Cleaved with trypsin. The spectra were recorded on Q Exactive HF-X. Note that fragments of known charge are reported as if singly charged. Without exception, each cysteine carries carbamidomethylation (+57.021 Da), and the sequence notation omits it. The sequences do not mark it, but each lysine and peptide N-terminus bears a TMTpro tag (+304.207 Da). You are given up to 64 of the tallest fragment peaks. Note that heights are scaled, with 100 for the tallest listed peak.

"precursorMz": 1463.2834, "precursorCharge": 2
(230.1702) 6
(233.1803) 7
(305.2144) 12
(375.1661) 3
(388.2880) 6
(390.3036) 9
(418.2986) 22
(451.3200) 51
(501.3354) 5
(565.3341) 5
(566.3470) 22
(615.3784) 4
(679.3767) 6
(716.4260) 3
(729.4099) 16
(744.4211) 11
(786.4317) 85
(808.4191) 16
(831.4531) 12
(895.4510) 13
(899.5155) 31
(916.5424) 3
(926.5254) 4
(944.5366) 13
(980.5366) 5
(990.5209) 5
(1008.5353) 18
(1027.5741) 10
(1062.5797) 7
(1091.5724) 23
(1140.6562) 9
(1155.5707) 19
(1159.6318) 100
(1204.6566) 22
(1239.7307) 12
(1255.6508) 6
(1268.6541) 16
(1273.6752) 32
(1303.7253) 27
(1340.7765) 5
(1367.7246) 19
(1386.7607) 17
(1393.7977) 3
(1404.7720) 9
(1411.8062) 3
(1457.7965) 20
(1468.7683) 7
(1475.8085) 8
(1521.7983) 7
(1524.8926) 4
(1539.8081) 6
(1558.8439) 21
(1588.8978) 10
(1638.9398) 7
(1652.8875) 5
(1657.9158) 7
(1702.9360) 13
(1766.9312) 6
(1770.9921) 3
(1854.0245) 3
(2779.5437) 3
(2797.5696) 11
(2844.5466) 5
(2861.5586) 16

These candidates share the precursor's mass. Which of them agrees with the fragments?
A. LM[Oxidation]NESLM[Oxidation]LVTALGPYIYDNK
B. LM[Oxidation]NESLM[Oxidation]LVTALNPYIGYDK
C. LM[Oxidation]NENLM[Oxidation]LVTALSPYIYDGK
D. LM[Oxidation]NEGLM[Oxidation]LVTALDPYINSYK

Answer: B
Matched fragment ions of the b and y series: 20 for A, 26 for B, 10 for C and 9 for D.

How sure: secure, 99%
Assigned peaks:
  1159.6318 y7
  786.4317 y4
  451.3200 y1
  1273.6752 y8
  899.5155 y5
  1303.7253 b9-64
  1091.5724 b7-64
  1204.6566 b8-64
  566.3470 y2
  418.2986 b1
  1558.8439 y11
  1457.7965 y10
  1155.5707 b7
  1367.7246 b9
  1008.5353 b6
  1386.7607 y9
  1268.6541 b8
  729.4099 y3
  808.4191 b4
  1702.9360 b13-64
  944.5366 b6-64
  895.4510 b5
  305.2144 intact tag
  831.4531 b5-64
  744.4211 b4-64
  1588.8978 b12-64
  390.3036 a1
  1404.7720 b10-64
  1475.8085 b11-64
  1062.5797 y6
  1657.9158 y12
  1521.7983 b11-18
  1468.7683 b10
  1766.9312 b13
  1539.8081 b11
  679.3767 b3
  1652.8875 b12
  565.3341 b2
  501.3354 b2-64
  980.5366 a6
  990.5209 b6-18
  615.3784 b3-64
  375.1661 int NPY
  1770.9921 y13
  1854.0245 y14-64